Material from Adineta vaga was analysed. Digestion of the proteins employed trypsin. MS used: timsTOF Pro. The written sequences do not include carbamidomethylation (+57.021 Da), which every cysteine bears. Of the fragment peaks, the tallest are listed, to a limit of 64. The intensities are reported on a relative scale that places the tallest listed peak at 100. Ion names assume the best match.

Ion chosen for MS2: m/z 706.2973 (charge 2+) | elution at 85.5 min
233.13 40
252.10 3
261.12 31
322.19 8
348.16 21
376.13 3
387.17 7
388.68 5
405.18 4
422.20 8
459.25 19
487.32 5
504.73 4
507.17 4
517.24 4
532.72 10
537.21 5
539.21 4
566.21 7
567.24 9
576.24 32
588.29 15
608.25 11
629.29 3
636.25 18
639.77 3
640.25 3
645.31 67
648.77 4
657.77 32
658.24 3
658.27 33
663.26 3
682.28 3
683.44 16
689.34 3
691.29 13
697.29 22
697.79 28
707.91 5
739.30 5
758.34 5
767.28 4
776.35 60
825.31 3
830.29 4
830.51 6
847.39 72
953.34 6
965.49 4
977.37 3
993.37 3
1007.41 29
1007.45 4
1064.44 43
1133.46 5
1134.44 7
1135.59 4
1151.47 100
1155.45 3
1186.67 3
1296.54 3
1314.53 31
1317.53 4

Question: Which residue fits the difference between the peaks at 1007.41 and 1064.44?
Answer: The spacing comes out at 57.03. That corresponds to glycine (G), residue mass 57.02.

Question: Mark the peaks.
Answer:
- a2, 233.13
- b2, 261.12
- y2, 322.19
- b3, 348.16
- internal SGCA, 376.13
- b4-H2O, 387.17
- y6++, 388.68
- b4, 405.18
- y3, 459.25
- y9++, 532.72
- y10-H2O++, 567.24
- y10++, 576.24
- y4, 588.29
- a6, 608.25
- b6, 636.25
- y5, 645.31
- y11-H2O++, 648.77
- y11++, 657.77
- y11++ M+1, 658.27
- parent-H2O++, 697.29
- parent-NH3++, 697.79
- y6-H2O, 758.34
- b7, 767.28
- y6, 776.35
- y7, 847.39
- b9, 953.34
- y8, 1007.41
- y9, 1064.44
- y10-H2O, 1133.46
- y10-NH3, 1134.44
- y10, 1151.47
- y11-H2O, 1296.54
- y11, 1314.53

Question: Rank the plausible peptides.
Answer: PYSGCAMGEHFR
Confidence in the match: confident

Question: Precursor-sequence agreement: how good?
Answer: theoretical_mz=706.2977; error=-0.6 ppm.

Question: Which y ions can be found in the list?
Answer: y2, y3, y4, y5, y6, y7, y8, y9, y10 and y11.

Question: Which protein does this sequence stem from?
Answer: ATP synthase subunit alpha (XAT740_LOCUS598, A0A813PQJ5, Adineta ricciae), residues 297 to 308; number of other genes with the same peptide: 9.